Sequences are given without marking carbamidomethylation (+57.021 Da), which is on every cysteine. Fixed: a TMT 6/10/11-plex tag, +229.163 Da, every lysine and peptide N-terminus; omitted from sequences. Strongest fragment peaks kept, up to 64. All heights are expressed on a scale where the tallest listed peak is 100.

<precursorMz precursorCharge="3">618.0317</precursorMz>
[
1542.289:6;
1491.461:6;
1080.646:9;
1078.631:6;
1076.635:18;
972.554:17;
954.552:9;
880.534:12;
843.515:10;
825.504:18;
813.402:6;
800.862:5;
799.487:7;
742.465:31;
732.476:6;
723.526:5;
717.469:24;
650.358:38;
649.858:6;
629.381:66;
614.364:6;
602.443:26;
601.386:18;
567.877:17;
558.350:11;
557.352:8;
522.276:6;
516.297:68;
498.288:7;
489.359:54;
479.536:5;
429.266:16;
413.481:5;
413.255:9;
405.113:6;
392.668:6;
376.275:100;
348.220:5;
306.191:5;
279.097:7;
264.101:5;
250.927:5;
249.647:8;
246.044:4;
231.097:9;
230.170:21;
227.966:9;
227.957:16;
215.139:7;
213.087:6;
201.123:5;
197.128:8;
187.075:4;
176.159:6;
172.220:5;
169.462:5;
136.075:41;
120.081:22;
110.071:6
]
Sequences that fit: {"AQSILTEYDLIK": "99%"}
Molecular formula: C79[13C]8H144N16[15N]2O25
Theoretical neutral mass: 1851.0759 Da
Intensity explained: 66%
Backbone bonds with an ion: 10 of 11
From protein: Retrovirus-related Gag polyprotein from transposon opus (gag, Q8I7Q0)
Residues: 92-103
Annotation:
376.275: y(1)
489.359: y(2)
602.443: y(3)
717.469: y(4)
880.534: y(5)
429.266: b(2)
516.297: b(3)
629.381: b(4)
742.465: b(5)
843.515: b(6)
972.554: b(7)
498.288: b(3)-18
825.504: b(6)-18
954.552: b(7)-18
601.386: a(4)
197.128: int LT-18
201.123: int SI
213.087: int TE-18
215.139: int LT
231.097: int TE
279.097: int YD
136.075: imm. Y
230.170: tag ion

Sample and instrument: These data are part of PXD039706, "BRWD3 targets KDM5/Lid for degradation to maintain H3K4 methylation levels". Source organism: Drosophila melanogaster. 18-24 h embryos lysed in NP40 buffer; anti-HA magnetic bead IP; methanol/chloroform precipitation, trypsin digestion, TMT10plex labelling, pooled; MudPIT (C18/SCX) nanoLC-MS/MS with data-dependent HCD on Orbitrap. Conditions of this sample: material: embryos; time: 18-24 h after egg laying; extract: anti-HA immunoprecipitation; mixed conditions: BRWD3-HA IP and Oregon-R control IP, 3 replicates each. The proteins were cleaved with trypsin. The peptide ions were fragmented by HCD; the mass spectrometer was Orbitrap Fusion.